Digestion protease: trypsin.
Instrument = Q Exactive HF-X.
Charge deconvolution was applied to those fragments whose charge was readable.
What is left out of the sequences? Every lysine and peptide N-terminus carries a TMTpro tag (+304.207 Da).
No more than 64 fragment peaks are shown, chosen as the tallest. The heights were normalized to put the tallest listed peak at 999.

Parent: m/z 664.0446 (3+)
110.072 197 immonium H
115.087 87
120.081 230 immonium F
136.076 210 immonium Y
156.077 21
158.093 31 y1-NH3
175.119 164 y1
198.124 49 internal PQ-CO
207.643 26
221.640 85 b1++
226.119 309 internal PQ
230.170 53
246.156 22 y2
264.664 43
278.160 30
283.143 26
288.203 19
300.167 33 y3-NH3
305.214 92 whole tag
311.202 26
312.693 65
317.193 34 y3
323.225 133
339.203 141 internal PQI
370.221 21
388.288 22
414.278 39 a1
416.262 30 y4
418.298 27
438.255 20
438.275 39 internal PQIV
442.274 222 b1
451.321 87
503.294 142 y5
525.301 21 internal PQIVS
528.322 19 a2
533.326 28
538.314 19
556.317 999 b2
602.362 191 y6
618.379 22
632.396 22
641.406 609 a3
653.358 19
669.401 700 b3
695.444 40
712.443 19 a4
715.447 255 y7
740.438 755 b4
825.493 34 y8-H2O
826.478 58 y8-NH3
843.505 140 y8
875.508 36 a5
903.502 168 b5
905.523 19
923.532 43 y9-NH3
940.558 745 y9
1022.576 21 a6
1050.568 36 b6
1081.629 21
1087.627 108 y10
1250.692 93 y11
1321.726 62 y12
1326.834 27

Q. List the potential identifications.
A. HNIAYFPQIVSVAAR (0.99)

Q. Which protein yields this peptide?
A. Isochorismatase domain-containing protein 2 (ISOC2, Q96AB3), residues 29 to 43.

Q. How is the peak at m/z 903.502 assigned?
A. mz=903.502; ion=b5; description=the first 5 residues (HNIAY), charge 1+

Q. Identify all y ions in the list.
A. y1, y2, y3, y4, y5, y6, y7, y8, y9, y10, y11 and y12.